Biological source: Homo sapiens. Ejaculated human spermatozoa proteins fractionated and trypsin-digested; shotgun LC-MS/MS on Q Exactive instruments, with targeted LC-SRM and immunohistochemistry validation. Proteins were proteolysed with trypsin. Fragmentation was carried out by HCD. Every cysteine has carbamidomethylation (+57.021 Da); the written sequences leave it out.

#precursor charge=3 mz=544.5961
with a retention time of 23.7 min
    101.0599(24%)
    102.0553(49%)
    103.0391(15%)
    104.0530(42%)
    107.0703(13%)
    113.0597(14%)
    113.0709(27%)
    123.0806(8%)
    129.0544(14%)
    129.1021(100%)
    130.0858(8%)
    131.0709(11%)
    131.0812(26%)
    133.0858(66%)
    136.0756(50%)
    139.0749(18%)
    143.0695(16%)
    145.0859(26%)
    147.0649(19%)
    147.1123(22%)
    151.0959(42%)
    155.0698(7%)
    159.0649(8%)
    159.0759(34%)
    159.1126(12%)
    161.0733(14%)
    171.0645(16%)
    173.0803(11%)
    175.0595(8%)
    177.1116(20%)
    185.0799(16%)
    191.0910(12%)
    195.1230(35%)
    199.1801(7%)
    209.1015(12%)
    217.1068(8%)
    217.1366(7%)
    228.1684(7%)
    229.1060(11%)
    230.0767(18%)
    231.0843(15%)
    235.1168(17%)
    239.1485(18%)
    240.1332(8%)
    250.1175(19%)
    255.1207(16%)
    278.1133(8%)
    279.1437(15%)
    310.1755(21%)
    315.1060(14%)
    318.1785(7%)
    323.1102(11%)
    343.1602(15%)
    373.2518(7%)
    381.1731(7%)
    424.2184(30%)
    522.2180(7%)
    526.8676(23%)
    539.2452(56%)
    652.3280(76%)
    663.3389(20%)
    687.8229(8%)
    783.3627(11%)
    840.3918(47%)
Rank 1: ASVKNYEGMIDNYK [very high, 99%]
Error: +0.2 ppm; Backbone bonds with an ion: 10 of 13; Source protein: Outer dense fiber protein 2 (ODF2, Q5BJF6); Protein positions: 534-547; Organism: Homo sapiens; Order not shown by the fragments: A1-S2, K4-Y6
Ions assigned: y1 (147.1123) | y2 (310.1755) | y3 (424.2184) | y4 (539.2452) | y5 (652.3280) | y6 (783.3627) | y7 (840.3918) | y11++ (687.8229) | b2 (159.0759) | b6 (663.3389) | y1-H2O (129.1021) | y1-NH3 (130.0858) | y4-NH3 (522.2180) | b3-H2O (240.1332) | a2 (131.0812) | int. IDN (343.1602) | immonium E (102.0553) | immonium M (104.0530) | immonium Y (136.0756)